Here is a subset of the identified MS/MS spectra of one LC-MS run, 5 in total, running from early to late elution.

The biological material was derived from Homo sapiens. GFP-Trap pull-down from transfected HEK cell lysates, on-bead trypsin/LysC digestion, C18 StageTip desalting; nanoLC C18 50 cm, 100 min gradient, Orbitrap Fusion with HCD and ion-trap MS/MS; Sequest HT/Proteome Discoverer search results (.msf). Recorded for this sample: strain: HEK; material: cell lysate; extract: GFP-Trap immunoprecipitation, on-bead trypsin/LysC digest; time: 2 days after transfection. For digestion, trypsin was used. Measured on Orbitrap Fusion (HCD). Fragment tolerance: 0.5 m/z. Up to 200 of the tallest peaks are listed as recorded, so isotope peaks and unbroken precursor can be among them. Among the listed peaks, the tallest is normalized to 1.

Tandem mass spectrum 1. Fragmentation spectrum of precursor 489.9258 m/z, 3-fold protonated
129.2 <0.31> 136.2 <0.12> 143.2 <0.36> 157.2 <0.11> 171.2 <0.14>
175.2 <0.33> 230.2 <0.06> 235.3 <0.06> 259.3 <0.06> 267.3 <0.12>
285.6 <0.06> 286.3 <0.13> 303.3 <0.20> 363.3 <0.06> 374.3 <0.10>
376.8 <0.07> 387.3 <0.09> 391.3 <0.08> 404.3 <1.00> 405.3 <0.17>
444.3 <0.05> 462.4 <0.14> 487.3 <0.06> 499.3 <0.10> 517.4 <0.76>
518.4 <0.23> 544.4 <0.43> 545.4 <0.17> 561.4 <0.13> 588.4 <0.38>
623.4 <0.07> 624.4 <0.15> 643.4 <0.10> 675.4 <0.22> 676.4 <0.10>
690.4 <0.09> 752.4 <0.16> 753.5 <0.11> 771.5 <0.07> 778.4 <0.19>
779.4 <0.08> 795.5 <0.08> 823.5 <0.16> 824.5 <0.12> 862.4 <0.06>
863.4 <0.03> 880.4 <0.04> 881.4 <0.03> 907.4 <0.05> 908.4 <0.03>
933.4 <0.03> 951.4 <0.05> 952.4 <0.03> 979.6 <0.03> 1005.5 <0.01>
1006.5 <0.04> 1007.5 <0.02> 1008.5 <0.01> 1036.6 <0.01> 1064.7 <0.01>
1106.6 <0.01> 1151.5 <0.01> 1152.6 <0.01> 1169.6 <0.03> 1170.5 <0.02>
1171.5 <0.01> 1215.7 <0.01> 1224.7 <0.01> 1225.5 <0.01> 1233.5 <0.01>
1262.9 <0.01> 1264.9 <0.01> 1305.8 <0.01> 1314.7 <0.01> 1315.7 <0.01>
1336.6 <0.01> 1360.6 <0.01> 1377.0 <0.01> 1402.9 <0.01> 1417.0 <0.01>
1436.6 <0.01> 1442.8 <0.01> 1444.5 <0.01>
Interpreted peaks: y1 +R = 175.2; y2 +Q = 303.3; y3 +T = 404.3; y4 +L = 517.4; y4^2 = 259.3; y5 +A = 588.4; y6 +S = 675.4; y7 +C = 778.4; y8 +E = 907.4; y9 +V = 1006.5; y10 +Y = 1169.6; b2 +AV = 171.2; b4 +KY = 462.4; b5 +V = 561.4; b6 +E = 690.4; b8 +CS = 880.4; b9 +A = 951.4; y1-H2O = 157.2; y3-NH3 = 387.3; y4-H2O = 499.3; b4-H2O = 444.3; b5-NH3 = 544.4; b8-H2O = 862.4; a2 = 143.2; imm Y = 136.2; y3+i = 405.3; y4+i = 518.4; b5-NH3+i = 545.4; y6+i = 676.4; y7+i = 779.4; b8+i = 881.4; y8+i = 908.4; b9+i = 952.4; y9+i = 1007.5; y10+i = 1170.5
Assignment: AVKYVECSALTQR
ID confidence: very likely
Could also be: none

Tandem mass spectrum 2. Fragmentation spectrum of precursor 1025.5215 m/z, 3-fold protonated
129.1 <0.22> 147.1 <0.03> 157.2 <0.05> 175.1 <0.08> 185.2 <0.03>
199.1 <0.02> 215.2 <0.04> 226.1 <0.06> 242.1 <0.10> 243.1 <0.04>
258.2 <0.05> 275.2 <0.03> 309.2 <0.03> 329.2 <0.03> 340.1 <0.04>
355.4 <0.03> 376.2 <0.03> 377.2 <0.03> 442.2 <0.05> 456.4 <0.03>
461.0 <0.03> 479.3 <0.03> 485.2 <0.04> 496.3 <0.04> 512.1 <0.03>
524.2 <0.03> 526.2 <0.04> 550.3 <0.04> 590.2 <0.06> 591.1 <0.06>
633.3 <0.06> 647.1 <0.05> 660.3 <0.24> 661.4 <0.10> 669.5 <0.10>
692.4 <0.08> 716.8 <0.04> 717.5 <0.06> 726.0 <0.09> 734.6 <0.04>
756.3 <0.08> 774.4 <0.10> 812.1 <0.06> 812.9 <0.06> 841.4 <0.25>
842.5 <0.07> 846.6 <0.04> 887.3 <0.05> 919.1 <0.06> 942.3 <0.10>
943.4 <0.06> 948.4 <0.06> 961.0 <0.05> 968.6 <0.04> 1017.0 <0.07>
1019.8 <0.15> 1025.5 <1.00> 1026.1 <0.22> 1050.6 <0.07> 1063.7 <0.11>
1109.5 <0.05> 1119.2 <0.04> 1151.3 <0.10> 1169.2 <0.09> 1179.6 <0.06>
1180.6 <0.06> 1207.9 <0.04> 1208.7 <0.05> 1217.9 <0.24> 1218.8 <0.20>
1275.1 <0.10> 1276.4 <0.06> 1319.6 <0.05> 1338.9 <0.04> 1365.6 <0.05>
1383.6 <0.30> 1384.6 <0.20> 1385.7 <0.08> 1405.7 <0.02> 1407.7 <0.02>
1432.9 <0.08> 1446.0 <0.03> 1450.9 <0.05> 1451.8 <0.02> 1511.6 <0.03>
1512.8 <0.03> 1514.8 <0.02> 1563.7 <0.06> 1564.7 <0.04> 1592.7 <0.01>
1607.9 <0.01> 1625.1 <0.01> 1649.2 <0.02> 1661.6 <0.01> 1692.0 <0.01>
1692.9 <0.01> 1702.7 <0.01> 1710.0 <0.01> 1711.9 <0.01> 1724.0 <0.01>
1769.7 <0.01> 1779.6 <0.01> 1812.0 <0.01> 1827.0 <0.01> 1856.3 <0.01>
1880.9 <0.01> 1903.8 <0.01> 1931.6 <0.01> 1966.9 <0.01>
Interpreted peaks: y1 +K = 147.1; y2 +Q = 275.2; y3 +T = 376.2; y4 +C = 479.3; y5 +A = 550.3; y8 +PGH = 841.4; y9 +T = 942.3; y13 = 1383.6; y13^2 = 692.4; y14 +K = 1511.6; y18^2 = 948.4; y21^2 +YLE = 1151.3; y22^2 +I = 1207.9; y23^2 +H = 1276.4; y26^2 +SDH = 1446.0; b5 = 524.2; b7 +HI = 774.4; b9 +YL = 1050.6; b10 +E = 1179.6; b12^2 +GT = 669.5; b13^2 +L = 726.0; b14 +L = 1563.7; b15 +K = 1692.0; b15^2 = 846.6; y1-H2O = 129.1; y2-NH3 = 258.2; y13-H2O = 1365.6; y15-NH3 = 1607.9; b12-H2O = 1319.6; a2 = 157.2; precursor-H2O^3 = 1019.8; y8+i = 842.5; y9+i = 943.4; y13+i = 1384.6; b14+i = 1564.7; b15+i = 1692.9
Assignment: ALSDHHIYLEGTLLKPNMVTPGHACTQK
ID confidence: very likely
Could also be: none

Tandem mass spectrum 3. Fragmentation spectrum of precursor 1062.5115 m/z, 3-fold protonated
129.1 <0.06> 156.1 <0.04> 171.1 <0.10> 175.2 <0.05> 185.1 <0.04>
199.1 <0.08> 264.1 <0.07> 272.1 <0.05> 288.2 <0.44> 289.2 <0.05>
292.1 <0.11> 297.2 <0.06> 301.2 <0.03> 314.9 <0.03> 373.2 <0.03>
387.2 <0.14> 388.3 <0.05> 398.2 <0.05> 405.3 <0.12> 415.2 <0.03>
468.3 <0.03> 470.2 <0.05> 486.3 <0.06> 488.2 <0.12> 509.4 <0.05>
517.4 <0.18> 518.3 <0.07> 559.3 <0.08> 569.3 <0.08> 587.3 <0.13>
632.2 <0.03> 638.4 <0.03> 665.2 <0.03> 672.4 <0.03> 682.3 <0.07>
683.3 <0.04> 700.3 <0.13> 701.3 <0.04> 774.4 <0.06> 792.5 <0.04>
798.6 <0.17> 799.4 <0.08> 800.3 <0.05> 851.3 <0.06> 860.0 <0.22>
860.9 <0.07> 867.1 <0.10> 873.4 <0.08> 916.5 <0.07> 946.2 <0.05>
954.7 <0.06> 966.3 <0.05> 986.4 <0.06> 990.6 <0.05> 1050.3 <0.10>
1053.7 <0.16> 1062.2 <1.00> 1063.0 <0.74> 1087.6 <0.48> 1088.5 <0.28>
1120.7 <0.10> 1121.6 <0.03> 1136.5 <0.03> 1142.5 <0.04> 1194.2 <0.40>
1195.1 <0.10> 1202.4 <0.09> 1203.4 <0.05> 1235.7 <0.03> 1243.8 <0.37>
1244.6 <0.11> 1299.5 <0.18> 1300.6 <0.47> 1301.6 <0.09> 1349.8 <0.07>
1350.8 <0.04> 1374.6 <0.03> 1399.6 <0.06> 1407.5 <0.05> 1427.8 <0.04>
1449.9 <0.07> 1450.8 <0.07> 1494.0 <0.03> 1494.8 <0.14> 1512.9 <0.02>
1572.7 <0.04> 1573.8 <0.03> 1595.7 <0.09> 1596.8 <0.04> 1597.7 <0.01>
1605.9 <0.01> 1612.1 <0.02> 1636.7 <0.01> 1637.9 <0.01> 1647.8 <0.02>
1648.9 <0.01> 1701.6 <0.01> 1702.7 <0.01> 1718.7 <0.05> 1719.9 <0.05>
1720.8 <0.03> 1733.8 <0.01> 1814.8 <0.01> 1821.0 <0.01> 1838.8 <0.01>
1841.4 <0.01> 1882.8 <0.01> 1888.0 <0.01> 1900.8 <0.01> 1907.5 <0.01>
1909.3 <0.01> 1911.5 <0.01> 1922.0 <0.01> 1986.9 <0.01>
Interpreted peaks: y1 +R = 175.2; y2 +L = 288.2; y10 = 1087.6; y11 +D = 1202.4; y12 +P = 1299.5; y15 +PAK = 1595.7; y15^2 = 798.6; y20^2 = 1120.7; y21^2 +F = 1194.2; y22^2 +V = 1243.8; y23^2 +L = 1300.6; y24^2 +V = 1349.8; y25^2 +D = 1407.5; b2 +TP = 199.1; b4 +SS = 373.2; b5 +D = 488.2; b6 +V = 587.3; b19^2 = 1050.3; b21^2 +PS = 1142.5; b27^2 = 1449.9; b5-H2O = 470.2; b6-H2O = 569.3; b7-H2O = 682.3; a2 = 171.1; a7 = 672.4; b7 or y6-NH3 = 700.3; y16^2 or y23^3 = 867.1; b7-H2O+i = 683.3; y10+i = 1088.5; y11+i = 1203.4; y15+i = 1596.8
Assignment: TPSSDVLVFDYTKHPAKPDPSGECNPDLR
ID confidence: very likely
Could also be: none

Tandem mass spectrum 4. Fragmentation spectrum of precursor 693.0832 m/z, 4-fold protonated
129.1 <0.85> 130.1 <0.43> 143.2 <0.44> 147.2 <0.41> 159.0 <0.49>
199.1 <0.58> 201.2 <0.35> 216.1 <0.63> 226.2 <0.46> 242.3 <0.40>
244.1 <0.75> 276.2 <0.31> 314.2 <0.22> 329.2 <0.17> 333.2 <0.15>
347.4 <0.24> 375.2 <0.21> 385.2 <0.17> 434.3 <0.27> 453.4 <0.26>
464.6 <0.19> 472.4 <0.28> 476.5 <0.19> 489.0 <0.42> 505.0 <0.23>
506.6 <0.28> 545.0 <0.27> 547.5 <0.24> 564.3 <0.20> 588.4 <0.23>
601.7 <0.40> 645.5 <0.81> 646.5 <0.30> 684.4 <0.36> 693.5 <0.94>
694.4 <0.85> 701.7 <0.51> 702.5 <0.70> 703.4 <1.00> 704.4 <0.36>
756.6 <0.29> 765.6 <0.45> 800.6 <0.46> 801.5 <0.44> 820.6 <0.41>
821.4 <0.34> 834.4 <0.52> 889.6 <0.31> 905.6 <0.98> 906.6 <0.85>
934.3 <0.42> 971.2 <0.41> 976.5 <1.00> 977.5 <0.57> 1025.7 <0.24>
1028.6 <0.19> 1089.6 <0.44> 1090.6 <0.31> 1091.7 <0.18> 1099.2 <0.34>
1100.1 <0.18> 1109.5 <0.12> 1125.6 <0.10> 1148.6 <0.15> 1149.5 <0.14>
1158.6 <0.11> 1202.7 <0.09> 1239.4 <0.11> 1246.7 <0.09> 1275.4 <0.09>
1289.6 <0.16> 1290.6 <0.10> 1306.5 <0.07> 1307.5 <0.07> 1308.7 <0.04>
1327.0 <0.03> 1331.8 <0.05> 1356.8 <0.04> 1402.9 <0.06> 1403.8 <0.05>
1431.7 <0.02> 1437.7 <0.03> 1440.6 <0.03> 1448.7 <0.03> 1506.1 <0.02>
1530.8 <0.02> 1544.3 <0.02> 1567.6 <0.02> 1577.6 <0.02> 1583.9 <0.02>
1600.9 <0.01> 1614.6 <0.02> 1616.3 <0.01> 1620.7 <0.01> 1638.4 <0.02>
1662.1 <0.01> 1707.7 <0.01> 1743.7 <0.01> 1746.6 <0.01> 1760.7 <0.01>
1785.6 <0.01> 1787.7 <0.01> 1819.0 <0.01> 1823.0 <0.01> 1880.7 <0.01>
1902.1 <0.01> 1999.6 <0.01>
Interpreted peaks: y1 +K = 147.2; y6 = 703.4; y7 +M = 834.4; y8 +A = 905.6; y8^2 = 453.4; y9 +A = 976.5; y10 +L = 1089.6; y11 +L = 1202.7; y12 +S = 1289.6; y12^2 = 645.5; y13 +L = 1402.9; y13^2 = 701.7; y14 +Q = 1530.8; y18^2 = 1025.7; b2 +NE = 244.1; b3 +M = 375.2; b10 = 1239.4; b13 +QLS = 1567.6; y1-H2O = 129.1; a2 = 216.1; y9^2 or b4 = 489.0; b11^2 or y18^3 = 684.4; y6+i = 704.4; y9+i = 977.5; y10+i = 1090.6; y12+i = 1290.6; y13+i = 1403.8
Assignment: NEMNCKEDQFQLSLLAAMGNTQRK
ID confidence: very likely
Could also be: none

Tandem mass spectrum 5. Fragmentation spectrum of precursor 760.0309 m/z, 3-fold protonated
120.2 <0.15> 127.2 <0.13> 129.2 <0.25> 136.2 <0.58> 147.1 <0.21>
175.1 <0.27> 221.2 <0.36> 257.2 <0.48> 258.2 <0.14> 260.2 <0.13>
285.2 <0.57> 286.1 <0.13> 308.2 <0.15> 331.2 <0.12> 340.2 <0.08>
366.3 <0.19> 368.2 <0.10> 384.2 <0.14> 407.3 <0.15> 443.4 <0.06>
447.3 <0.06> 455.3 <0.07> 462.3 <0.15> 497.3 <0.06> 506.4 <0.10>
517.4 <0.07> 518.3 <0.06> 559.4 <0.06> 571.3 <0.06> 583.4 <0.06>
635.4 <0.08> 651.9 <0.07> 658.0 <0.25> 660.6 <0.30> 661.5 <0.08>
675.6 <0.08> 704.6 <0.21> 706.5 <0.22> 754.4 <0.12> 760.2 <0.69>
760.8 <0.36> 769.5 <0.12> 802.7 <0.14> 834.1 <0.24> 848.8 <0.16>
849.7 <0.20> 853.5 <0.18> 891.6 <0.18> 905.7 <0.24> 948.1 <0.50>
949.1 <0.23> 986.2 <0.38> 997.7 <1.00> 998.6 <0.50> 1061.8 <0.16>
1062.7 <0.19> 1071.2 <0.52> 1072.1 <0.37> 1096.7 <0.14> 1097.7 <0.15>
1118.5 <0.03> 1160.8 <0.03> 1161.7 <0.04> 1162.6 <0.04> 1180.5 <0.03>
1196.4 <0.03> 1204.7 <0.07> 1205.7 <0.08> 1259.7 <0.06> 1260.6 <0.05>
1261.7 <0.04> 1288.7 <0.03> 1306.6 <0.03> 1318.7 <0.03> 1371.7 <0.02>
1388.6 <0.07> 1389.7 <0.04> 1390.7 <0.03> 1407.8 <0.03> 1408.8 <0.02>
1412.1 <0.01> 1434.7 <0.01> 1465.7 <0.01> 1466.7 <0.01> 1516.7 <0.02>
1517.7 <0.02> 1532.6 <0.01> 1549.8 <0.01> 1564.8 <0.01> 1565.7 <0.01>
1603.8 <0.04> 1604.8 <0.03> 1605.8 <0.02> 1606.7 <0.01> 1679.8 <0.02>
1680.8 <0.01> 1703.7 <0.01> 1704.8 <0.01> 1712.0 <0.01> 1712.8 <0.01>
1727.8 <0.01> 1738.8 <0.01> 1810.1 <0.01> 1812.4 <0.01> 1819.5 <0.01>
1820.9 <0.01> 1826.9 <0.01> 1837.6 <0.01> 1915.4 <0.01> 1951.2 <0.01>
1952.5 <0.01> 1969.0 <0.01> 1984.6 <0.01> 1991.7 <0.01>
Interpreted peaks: y1 +R = 175.1; y2 +R = 331.2; y3 +M = 462.3; y10^2 = 660.6; y11 +D = 1434.7; y12^2 +C = 769.5; y13^2 +E = 834.1; y14^2 +D = 891.6; y15^2 +L = 948.1; y16^2 +V = 997.7; y17^2 +F = 1071.2; b2 +HF = 285.2; b3 +V = 384.2; b4 +L = 497.3; y4-H2O = 559.4; b3-H2O = 366.3; a2 = 257.2; precursor-H2O^3 = 754.4; imm F = 120.2
Assignment: HFVLDECDKMLEQLDMRR
ID confidence: very likely
Could also be: none